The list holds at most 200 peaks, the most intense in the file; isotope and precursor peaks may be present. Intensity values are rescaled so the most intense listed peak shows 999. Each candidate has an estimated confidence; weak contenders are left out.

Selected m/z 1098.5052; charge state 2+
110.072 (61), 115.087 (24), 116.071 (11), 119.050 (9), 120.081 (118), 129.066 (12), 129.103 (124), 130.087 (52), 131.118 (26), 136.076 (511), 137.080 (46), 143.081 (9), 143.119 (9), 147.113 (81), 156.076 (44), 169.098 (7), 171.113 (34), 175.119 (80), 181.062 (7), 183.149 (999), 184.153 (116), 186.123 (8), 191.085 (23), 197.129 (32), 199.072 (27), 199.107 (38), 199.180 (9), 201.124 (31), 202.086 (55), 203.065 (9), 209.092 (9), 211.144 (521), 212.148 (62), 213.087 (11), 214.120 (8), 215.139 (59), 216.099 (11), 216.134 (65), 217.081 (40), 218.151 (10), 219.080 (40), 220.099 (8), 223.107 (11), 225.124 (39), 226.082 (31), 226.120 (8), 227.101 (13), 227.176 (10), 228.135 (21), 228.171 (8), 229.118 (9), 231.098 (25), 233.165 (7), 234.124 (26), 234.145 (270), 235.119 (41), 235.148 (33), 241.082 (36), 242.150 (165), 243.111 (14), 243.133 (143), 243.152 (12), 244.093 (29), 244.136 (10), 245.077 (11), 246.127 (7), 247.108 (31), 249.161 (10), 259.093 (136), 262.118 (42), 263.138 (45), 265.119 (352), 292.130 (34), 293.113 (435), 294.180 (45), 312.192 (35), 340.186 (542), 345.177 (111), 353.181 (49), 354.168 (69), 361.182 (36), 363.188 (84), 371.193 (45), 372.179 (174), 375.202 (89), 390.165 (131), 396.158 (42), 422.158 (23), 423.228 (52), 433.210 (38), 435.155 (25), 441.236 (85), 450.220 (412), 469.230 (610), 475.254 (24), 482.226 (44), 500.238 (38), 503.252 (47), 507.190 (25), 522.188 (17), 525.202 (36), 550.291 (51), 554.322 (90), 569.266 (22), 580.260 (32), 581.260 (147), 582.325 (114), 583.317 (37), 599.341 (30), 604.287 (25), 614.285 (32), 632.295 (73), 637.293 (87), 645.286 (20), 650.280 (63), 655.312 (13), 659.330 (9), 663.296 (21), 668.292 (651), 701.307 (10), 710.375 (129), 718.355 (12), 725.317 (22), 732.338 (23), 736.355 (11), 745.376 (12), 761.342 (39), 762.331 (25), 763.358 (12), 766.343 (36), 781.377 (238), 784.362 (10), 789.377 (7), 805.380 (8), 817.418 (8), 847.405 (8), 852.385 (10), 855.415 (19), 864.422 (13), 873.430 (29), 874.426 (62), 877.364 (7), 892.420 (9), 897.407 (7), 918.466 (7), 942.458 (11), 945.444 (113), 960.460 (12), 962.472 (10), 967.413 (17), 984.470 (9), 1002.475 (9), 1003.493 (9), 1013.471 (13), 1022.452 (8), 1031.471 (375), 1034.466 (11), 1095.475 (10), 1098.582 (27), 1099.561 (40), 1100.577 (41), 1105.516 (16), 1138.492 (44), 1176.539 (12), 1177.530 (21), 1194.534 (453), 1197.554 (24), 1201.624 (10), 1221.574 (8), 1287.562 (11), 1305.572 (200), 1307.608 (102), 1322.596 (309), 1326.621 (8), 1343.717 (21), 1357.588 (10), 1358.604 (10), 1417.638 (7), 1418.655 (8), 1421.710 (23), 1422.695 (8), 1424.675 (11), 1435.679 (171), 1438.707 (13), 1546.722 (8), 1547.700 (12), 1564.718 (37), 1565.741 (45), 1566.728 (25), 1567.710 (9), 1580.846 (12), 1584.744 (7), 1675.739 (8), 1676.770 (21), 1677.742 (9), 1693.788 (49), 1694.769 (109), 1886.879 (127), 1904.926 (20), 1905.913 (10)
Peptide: YEPIEELQYSYISMSESK - secure
Elemental formula: C98H146N20O35S; Intensity explained: 75%; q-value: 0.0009
Matched peaks:
y1+ 147.11
y2+ 234.15
y3+ 363.19
y4+ 450.22
y5+ 581.26
y6+ 668.29
y7+ 781.38
y9+ 1031.47
y10+ 1194.53
y11+ 1322.60
y12+ 1435.68
y13+ 1564.72
b2+ 293.11
b3+ 390.17
b4+ 503.25
b5+ 632.30
b6+ 761.34
b7+ 874.43
b8+ 1002.48
y1-H2O+ 129.10
y1-NH3+ 130.09
y2-H2O+ 216.13
y3-H2O+ 345.18
y6-H2O+ 650.28
y9-H2O+ 1013.47
y11-NH3+ 1305.57
y12-NH3+ 1418.66
y13-H2O+ 1546.72
y13-NH3+ 1547.70
y14-H2O+ 1675.74
y16-NH3+ 1886.88
b5-H2O+ 614.29
b8-H2O+ 984.47
a2+ 265.12
a4+ 475.25
int PI-CO 183.15
int SM-CO 191.09
int SE-H2O 199.07
int EP-CO 199.11
int IS 201.12
int EP-H2O 209.09
int PI 211.14
int IE-CO 215.14
int SE 217.08
int SM 219.08
int IE-H2O 225.12
int EP 227.10
int EE-CO 231.10
int EE-H2O 241.08
int LQ 242.15
int IE 243.13
int EE 259.09
int QY 292.13
int EPI 340.19
int ELQ-H2O 353.18
int IEE-H2O 354.17
int ELQ 371.19
int IEE 372.18
int SMSE 435.16
int EPIE 469.23
int EELQ 500.24
int PIEELQ 710.38
Imm-Y 136.08
Imm-Y 13C 137.08
int PI-CO 13C 184.15
int PI 13C 212.15
y2+ 13C 235.15
int LQ 13C 243.15
int IE 13C 244.14

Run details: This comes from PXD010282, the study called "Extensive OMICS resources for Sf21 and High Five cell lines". The study's record names Spodoptera frugiperda and Trichoplusia ni. Conditions of this sample: strain: Sf21; material: cells; extract: tryptic peptides, high pH reversed-phase prefractionated; method: MaxQuant Andromeda peak list, HCD FTMS. Proteins were digested with trypsin. Note that fragments of known charge are reported as if singly charged.